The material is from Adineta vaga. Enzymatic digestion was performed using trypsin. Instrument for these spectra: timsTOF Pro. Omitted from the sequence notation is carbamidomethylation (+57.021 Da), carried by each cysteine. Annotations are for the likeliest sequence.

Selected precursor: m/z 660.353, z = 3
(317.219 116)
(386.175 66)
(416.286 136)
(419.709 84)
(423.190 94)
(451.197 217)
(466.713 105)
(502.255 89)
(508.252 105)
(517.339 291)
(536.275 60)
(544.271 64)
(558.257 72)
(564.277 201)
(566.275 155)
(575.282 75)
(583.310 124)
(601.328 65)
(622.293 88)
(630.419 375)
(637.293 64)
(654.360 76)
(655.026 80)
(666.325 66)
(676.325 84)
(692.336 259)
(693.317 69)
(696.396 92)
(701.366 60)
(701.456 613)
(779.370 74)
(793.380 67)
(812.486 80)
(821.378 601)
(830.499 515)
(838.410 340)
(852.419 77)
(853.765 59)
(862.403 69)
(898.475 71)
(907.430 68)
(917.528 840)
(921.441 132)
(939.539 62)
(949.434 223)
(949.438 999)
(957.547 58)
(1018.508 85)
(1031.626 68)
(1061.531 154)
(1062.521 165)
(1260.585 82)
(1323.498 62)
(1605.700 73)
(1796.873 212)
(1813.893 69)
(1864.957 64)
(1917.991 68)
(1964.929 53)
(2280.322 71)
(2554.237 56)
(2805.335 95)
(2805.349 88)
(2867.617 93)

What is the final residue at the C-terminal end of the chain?
The residue is lysine (K).

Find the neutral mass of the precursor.
The calculation (m/z − 1.00728) × 3 returns 1978.037 Da.

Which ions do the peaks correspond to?
317.219 [y3 +IGK], 416.286 [y4 +V], 517.339 [y5 +T], 630.419 [y6 +I], 701.456 [y7 +A], 830.499 [y8 +E], 917.528 [y9 +S], 451.197 [b4], 564.277 [b5 +I], 692.336 [b6 +Q], 821.378 [b7 +E], 949.438 [b8 +Q], 1062.521 [b9 +L], 575.282 [b10++ +S], 812.486 [y8-H2O], 466.713 [b8-NH3++], 566.275 [b10-H2O++], 1260.585 [b11-H2O], 793.380 [a7], 921.441 [a8], 508.252 [internal-EHIQ]

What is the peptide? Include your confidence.
SPEHIQEQLSEAITVIGK
Estimated probability: 99%

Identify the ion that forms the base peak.
That's b8 at m/z 949.438, in other words the first 8 residues (SPEHIQEQ), charge 1+.